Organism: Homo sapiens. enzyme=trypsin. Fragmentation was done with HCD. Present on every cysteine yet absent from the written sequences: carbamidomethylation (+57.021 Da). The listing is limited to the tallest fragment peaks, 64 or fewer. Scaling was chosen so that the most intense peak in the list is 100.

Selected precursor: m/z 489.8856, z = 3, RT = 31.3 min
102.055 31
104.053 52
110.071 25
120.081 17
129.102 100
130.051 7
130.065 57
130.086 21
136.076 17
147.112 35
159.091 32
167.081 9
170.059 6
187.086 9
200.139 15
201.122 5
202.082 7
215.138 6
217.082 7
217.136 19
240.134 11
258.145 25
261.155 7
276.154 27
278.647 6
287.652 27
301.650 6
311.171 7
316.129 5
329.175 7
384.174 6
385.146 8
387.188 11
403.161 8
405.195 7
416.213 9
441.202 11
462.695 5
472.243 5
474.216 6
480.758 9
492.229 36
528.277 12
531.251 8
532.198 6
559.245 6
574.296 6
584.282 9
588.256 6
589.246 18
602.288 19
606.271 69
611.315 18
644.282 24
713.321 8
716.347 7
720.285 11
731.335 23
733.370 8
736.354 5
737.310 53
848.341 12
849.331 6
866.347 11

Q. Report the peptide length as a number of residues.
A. It contains 12 residues.

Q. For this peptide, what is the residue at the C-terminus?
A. Residue: lysine (K).

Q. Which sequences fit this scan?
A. AKESWEMNSEEK
How sure: 99%
Also possible: nothing close

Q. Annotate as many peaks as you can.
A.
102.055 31 imm. E
104.053 52 imm. M
110.071 25 ?
120.081 17 ?
129.102 100 y1-H2O
130.051 7 ?
130.065 57 ?
130.086 21 y1-NH3
136.076 17 ?
147.112 35 y1
159.091 32 imm. W
167.081 9 ?
170.059 6 ?
187.086 9 ?
200.139 15 b2
201.122 5 ?
202.082 7 internal NS
215.138 6 ?
217.082 7 internal ES
217.136 19 ?
240.134 11 ?
258.145 25 y2-H2O
261.155 7 ?
276.154 27 y2
278.647 6 ?
287.652 27 ?
301.650 6 b5 2+
311.171 7 b3-H2O
316.129 5 internal WE
329.175 7 ?
384.174 6 ?
385.146 8 ?
387.188 11 y3-H2O
403.161 8 internal ESW
405.195 7 y3
416.213 9 b4
441.202 11 ?
462.695 5 ?
472.243 5 ?
474.216 6 y4-H2O
480.758 9 ?
492.229 36 y4
528.277 12 ?
531.251 8 internal KESW
532.198 6 ?
559.245 6 ?
574.296 6 a5
584.282 9 b5-H2O
588.256 6 y5-H2O
589.246 18 y5-NH3
602.288 19 b5
606.271 69 y5
611.315 18 ?
644.282 24 ?
713.321 8 b6-H2O
716.347 7 ?
720.285 11 y6-NH3
731.335 23 b6
733.370 8 ?
736.354 5 ?
737.310 53 y6
848.341 12 y7-H2O
849.331 6 y7-NH3
866.347 11 y7

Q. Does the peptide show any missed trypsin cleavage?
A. Uncut after K2; total 1.

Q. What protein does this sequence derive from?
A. Peptidyl-prolyl cis-trans isomerase FKBP4 (FKBP4, Q02790), residues 255 to 266.

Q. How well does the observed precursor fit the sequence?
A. Taking 489.8855 as the calculated m/z, the error equals +0.1 ppm.